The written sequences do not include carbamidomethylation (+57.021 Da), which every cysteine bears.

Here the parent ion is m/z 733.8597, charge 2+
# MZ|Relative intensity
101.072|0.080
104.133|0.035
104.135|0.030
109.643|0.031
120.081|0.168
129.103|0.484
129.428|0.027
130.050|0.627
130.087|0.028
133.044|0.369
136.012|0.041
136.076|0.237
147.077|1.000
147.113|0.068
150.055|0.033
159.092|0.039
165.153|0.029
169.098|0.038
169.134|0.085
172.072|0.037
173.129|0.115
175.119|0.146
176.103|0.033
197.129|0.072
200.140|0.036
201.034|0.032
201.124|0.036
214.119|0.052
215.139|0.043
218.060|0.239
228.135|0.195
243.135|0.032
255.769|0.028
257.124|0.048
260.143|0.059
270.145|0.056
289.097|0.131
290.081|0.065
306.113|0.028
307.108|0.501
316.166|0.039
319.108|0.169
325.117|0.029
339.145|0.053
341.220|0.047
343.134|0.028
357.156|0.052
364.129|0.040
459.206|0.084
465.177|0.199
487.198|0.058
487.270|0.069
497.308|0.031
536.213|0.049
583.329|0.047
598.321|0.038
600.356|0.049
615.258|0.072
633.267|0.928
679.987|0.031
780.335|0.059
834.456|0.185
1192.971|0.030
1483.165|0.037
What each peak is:
* 147.077 = y1
* 307.108 = y2
* 364.129 = y3
* 465.177 = y4
* 536.213 = y5
* 633.267 = y6
* 780.335 = y7
* 260.143 = b2
* 487.270 = b4
* 600.356 = b5
* 834.456 = b7
* 130.050 = y1-NH3
* 289.097 = y2-H2O
* 290.081 = y2-NH3
* 615.258 = y6-H2O
* 583.329 = b5-NH3
* 169.098 = int. PA
* 173.129 = int. IS-CO
* 200.140 = int. LN-CO
* 201.124 = int. IS
* 218.060 = int. GC
* 228.135 = int. LN
* 270.145 = int. PAT
* 316.166 = int. FPA
* 319.108 = int. TGC
* 341.220 = int. LNI
* 487.198 = int. PATGC
* 101.072 = immonium Q
* 120.081 = immonium F
* 133.044 = immonium C(cam)
Rank 1: MKLNISFPATGCQ (confidence 0.99)
PTMs: only the fixed ones
Monoisotopic mass: 1465.7058 Da
Mass error: -0.6 ppm
Matched intensity: 73%
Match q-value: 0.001
Source protein: Small ribosomal subunit protein eS6 (Rps6, P62754)
Position in protein: 1-13
Organism: Mus musculus

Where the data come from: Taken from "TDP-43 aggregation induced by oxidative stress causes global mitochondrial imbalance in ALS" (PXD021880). The sample material stems from Mus musculus. The protease used was trypsin. Spectra were acquired on Q Exactive HF. Multiply charged fragments may be listed at their singly charged m/z, since the data were charge-deconvoluted.